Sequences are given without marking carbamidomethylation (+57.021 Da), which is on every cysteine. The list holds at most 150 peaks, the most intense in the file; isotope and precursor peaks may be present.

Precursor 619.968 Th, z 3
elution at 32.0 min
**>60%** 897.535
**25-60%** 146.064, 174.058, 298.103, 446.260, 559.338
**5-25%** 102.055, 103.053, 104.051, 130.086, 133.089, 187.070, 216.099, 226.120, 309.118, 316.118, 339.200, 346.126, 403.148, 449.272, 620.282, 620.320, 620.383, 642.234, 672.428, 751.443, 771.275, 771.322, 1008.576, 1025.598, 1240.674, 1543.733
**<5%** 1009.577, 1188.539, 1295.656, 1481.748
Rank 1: (ac)-MEGEESQQPQLILADK 90%
Mods: acetylation on the N-terminus | Molecular formula: C78H128N20O30S | Monoisotopic mass: 1856.8826 Da | Share of listed intensity explained: 71% | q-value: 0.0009 | From protein: 26S proteasome regulatory subunit RPN7 (LOC101492751, A0A1S2Z6B2) | Protein positions: 1-16 | Species: Cicer arietinum | Observed mass: 1856.882 Da | Order not fixed by the main ion series: E2-E5, S6-Q7, P9-Q10, L13-K16
Peak annotations:
102.055 → imm(E)
104.051 → imm(M)
130.086 → y1-NH3
146.064 → a1
174.058 → b1
187.070 → int(EG)
216.099 → int(SQ)
226.120 → int(QP)
339.200 → int(PQL)
346.126 → int(EES)
403.148 → int(GEES)
446.260 → y4
449.272 → y8++
559.338 → y5
672.428 → y6
897.535 → y8
1008.576 → y9-NH3
1009.577 → y9-NH3 iso1
1025.598 → y9
1240.674 → y11
1481.748 → y13-NH3

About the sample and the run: The sample comes from Cicer arietinum. Digestion was done with trypsin. Spectrometer: TripleTOF 6600.